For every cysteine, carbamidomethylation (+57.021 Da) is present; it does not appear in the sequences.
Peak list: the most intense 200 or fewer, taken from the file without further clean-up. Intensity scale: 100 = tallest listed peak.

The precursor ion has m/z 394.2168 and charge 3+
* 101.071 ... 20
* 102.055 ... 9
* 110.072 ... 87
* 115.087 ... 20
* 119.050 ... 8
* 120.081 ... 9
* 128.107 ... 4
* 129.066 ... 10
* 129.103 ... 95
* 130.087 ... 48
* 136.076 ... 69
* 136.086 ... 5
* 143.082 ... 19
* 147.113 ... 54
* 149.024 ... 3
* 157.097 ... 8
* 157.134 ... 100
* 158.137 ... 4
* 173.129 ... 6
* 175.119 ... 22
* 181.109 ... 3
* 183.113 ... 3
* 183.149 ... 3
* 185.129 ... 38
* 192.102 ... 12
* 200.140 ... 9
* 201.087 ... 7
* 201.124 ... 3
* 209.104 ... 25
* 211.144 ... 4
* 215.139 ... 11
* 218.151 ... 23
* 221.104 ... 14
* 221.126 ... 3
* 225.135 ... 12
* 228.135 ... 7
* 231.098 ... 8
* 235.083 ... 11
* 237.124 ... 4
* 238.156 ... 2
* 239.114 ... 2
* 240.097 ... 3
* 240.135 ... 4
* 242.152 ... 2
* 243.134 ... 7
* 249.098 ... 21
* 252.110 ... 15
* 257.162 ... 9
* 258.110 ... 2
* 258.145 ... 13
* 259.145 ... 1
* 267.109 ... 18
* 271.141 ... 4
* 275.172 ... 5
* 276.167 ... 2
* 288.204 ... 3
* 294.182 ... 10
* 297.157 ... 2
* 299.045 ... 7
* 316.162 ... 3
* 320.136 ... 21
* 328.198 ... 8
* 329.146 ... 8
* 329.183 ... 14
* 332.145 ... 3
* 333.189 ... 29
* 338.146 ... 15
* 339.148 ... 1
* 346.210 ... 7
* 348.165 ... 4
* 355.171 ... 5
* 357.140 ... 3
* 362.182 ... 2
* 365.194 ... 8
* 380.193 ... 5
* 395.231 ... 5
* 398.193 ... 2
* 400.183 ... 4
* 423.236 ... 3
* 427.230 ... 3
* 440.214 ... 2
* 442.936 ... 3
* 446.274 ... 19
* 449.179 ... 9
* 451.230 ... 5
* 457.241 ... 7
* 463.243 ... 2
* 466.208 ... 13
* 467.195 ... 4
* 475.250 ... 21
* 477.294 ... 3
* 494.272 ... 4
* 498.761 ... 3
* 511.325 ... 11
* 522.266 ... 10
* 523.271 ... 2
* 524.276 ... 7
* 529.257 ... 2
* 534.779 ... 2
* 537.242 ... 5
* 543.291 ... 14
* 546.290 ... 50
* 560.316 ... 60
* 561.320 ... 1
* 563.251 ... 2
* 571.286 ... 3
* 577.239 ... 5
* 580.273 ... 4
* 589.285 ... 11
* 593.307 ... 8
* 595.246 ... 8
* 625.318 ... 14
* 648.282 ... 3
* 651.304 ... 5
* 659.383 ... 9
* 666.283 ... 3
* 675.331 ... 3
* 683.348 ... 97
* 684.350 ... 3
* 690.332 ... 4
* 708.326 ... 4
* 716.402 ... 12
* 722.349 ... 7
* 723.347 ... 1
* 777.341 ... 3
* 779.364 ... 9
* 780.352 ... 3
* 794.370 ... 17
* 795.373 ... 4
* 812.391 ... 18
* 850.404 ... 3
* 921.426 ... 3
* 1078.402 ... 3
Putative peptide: LAALEHAEQAK (0.99)
Mods: none
Elemental formula: C51H85N15O17
Backbone bonds with an ion: 9 of 10
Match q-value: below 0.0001
Observed mass: 1179.629 Da
Order not fixed by the main ion series: L1-A2
Peaks accounted for: immonium Q (101.071) | immonium E (102.055) | immonium H (110.072) | y_1-H2O (129.103) | y_1-NH3 (130.087) | y_1 (147.113) | a_2 (157.134) | a_2 isotope (158.137) | b_2 (185.129) | y_2-H2O (200.140) | y_2-NH3 (201.124) | y_2 (218.151) | b_3-H2O (238.156) | int EHA-H2O (320.136) | y_3-H2O (328.198) | int AEQ (329.146) | y_3-NH3 (329.183) | int EHA (338.146) | int EHA isotope (339.148) | y_3 (346.210) | int LEH-H2O (362.182) | int LEH (380.193) | int AEQA (400.183) | int ALEH (451.230) | y_4-H2O (457.241) | y_8^2 (463.243) | int HAEQ (466.208) | y_4 (475.250) | y_9^2 (498.761) | y_5-NH3 (529.257) | y_5 (546.290) | y_6 (683.348) | y_6 isotope (684.350) | y_7 (812.391)
Apparently also in the isolation window: AGVNLGTR (2+), giving b_2 (129.066) | y_1 (175.119) | b_3 (228.135) | y_2 (276.167) | y_3 (333.189) | y_4 (446.274) | y_5 (560.316) | y_6 (659.383) | y_7 (716.402)

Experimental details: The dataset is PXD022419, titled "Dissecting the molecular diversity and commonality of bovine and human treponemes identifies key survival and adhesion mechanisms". Sample conditions: material: cell pellet. The protease used was trypsin. Mass spectrometer used: Q Exactive.